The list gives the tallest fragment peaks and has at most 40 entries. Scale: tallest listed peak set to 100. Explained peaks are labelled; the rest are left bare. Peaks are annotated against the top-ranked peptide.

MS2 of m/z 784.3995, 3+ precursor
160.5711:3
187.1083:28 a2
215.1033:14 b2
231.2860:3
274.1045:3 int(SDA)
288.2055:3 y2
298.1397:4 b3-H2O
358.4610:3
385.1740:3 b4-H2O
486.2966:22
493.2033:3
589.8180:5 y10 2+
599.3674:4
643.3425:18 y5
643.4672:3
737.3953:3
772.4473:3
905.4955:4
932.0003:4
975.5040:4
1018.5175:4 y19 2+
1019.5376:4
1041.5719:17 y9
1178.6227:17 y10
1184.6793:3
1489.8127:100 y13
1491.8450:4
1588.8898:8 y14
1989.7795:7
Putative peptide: DVTSSSDAVPTIHGNVKPEEIR 65% / DVTSSSDAVPTLHGNVKPEEIR 25%
Observed mass: 2350.177 Da

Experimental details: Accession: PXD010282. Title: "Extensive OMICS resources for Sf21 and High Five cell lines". Species in the dataset: Spodoptera frugiperda and Trichoplusia ni. Sample conditions: strain: High Five; material: cells; extract: tryptic peptides, high pH reversed-phase prefractionated; method: MaxQuant Andromeda peak list, HCD FTMS. Digest: trypsin. Peaks come from MaxQuant's processed lists, in which most multiply charged fragments are given as 1+.